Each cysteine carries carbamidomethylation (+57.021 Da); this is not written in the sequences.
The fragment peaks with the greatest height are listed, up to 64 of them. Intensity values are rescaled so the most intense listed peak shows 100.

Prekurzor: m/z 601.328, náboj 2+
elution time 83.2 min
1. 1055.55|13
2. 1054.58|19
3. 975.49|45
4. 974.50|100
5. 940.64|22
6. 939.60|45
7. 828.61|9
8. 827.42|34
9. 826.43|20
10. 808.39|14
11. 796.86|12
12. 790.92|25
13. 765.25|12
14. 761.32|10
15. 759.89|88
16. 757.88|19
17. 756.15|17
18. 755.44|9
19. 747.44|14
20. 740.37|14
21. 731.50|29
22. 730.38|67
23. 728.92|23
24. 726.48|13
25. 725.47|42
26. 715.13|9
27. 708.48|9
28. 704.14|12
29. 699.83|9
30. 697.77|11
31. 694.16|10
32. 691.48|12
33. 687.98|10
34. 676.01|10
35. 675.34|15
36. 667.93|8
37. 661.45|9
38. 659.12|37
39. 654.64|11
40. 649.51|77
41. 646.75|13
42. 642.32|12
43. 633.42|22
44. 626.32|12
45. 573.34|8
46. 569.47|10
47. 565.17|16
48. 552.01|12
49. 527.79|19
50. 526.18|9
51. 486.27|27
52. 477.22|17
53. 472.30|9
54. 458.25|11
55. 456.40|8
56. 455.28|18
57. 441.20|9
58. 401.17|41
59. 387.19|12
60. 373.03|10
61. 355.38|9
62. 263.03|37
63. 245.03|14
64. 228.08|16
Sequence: VKPFPGVTIDE
Probability correct: 0.99
Modified residues: none; Elemental formula: C56H88N12O17; Theoretical neutral mass: 1200.6390 Da; Explained intensity: 44%; Bonds covered: 9 of 10; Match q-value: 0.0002; Protein: Dihydrolipoyl dehydrogenase, mitochondrial (dld1, O00087); Protein positions: 191-201; Protein's organism: Schizosaccharomyces pombe; Observed mass: 1200.641 Da; Order not shown by the fragments: P3-F4
Peak annotations: 263.03 is y_2; 477.22 is y_4; 633.42 is y_6; 730.38 is y_7; 974.50 is y_9; 552.01 is y_10++; 228.08 is b_2; 472.30 is b_4; 569.47 is b_5; 626.32 is b_6; 725.47 is b_7; 826.43 is b_8; 939.60 is b_9; 1054.58 is b_10; 455.28 is b_4-NH3; 808.39 is b_8-H2O; 726.48 is b_7 isotope; 731.50 is y_7 isotope; 940.64 is b_9 isotope; 975.49 is y_9 isotope; 1055.55 is b_10 isotope

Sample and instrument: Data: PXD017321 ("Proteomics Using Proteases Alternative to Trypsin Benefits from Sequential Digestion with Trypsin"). Source organism: Schizosaccharomyces pombe OY26. Experimental condition: strain: oy26; material: whole cell lysate; extract: in-gel digest with GluC. Digested with Glu-C. Measured on LTQ Orbitrap Elite (CID). Fragment m/z values are accurate only to about 0.5.